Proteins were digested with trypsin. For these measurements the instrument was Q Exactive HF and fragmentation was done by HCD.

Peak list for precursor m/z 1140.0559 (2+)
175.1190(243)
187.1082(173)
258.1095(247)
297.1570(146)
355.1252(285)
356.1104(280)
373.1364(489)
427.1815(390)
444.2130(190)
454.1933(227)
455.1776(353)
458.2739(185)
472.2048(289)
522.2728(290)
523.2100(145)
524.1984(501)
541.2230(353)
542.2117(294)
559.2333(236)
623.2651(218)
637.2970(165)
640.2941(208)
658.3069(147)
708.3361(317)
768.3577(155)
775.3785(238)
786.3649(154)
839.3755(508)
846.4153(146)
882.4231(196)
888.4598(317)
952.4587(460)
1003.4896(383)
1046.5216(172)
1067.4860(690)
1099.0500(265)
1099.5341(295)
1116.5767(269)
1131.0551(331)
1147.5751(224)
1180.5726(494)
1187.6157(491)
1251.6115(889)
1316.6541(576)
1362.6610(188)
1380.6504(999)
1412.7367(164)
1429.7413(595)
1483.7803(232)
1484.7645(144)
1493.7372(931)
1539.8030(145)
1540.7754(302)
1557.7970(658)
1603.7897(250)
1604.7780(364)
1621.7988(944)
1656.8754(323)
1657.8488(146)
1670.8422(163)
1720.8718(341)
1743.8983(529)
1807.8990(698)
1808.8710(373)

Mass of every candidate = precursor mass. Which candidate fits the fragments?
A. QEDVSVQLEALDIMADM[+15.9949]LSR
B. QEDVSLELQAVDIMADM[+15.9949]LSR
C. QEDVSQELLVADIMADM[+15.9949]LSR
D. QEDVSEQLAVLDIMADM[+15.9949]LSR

A fits best. Tally of matched b and y ions: 21 for A, 13 for B, 13 for C and 15 for D.

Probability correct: 99%
Peak labels: y_1 (175.1190); VS internal (187.1082); b_2 (258.1095); b_3-H2O (355.1252); b_3-NH3 (356.1104); b_3 (373.1364); a_4 (444.2130); b_4-H2O (454.1933); b_4-NH3 (455.1776); y_4-CH4SO (458.2739); b_4 (472.2048); y_4 (522.2728); b_5-H2O (541.2230); b_5-NH3 (542.2117); b_5 (559.2333); y_5 (637.2970); b_6-H2O (640.2941); b_6 (658.3069); y_6 (708.3361); b_7-H2O (768.3577); y_7-CH4SO (775.3785); b_7 (786.3649); y_7 (839.3755); b_8-NH3 (882.4231); y_8-CH4SO (888.4598); y_8 (952.4587); y_9-CH4SO (1003.4896); y_9 (1067.4860); b_10 (1099.5341); y_10-CH4SO (1116.5767); prec-H2O++ (1131.0551); y_10 (1180.5726); y_11-CH4SO (1187.6157); y_11 (1251.6115); y_12-CH4SO (1316.6541); y_12 (1380.6504); y_13-CH4SO (1429.7413); y_13 (1493.7372); y_14-CH4SO (1557.7970); y_14-H2O (1603.7897); y_14-NH3 (1604.7780); y_14 (1621.7988); y_15-CH4SO (1656.8754); y_15 (1720.8718); y_16-CH4SO (1743.8983); y_16 (1807.8990)